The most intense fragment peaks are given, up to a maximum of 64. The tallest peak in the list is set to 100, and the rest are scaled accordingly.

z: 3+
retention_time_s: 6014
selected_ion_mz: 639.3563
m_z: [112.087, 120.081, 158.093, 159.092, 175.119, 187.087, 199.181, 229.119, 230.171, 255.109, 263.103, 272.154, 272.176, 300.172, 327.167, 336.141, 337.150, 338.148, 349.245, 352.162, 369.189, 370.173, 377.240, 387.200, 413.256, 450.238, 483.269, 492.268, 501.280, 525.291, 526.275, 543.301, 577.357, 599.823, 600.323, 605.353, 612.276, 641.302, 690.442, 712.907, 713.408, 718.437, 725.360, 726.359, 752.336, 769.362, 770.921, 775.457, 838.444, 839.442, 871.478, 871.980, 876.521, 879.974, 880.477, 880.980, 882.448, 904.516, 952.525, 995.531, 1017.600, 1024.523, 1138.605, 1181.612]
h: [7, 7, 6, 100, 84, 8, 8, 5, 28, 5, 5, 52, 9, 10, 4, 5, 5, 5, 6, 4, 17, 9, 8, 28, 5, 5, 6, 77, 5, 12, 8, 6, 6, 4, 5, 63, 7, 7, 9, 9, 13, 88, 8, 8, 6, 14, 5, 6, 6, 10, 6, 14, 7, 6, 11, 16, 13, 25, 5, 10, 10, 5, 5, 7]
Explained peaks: [(175.12, "y(1) +R"), (387.20, "y(3) +PD"), (543.30, "y(4) +R"), (272.15, "y(4)++"), (450.24, "y(7)++ +IQD"), (599.82, "y(9)++ +WL"), (712.91, "y(11)++ +LL"), (377.24, "b(1) +[TMT6plex]-F"), (492.27, "b(2) +D"), (605.35, "b(3) +L"), (718.44, "b(4) +L"), (904.52, "b(5) +W"), (1017.60, "b(6) +L"), (871.48, "b(12)++"), (158.09, "y(1)-NH3"), (369.19, "y(3)-H2O"), (370.17, "y(3)-NH3"), (525.29, "y(4)-H2O"), (526.28, "y(4)-NH3"), (641.30, "y(5)-NH3"), (769.36, "y(6)-NH3"), (882.45, "y(7)-NH3"), (995.53, "y(8)-NH3"), (1181.61, "y(9)-NH3"), (349.25, "a(1)"), (577.36, "a(3)"), (690.44, "a(4)"), (876.52, "a(5)"), (229.12, "int DL"), (272.18, "int LW-CO"), (300.17, "int LW"), (413.26, "int LLW"), (112.09, "imm R-NH3"), (120.08, "imm F"), (159.09, "imm W"), (230.17, "whole tag"), (600.32, "y(9)++ iso1"), (713.41, "y(11)++ iso1")]
Putative peptide: [TMT6plex]-FDLLWLIQDRPDR
P(correct): 99%
Modifications: a TMT 6/10/11-plex tag on the N-terminus | Molecular formula: C86[13C]4H139N22[15N]O23 | Theoretical neutral mass: 1915.0519 Da | Error: -2.5 ppm | Measured neutral mass: 1915.047 Da

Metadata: Organisms in this study: Homo sapiens and Mus musculus. The study profiles proteome, phosphoproteome and enriched kinome of estrogen receptor-positive breast cancer patient-derived xenograft tumors, including ESR1 fusion-driven models, to find kinase reprogramming that could be targeted. Tumors were compared in multiplexed TMT experiments with deep fractionation and by targeted kinobead assays. Conditions of this sample: material: patient-derived xenograft tumor; clinical group: ER-positive breast cancer; fraction: 04. Protein digestion was performed with trypsin. Note that the data were acquired on LTQ Orbitrap with HCD fragmentation.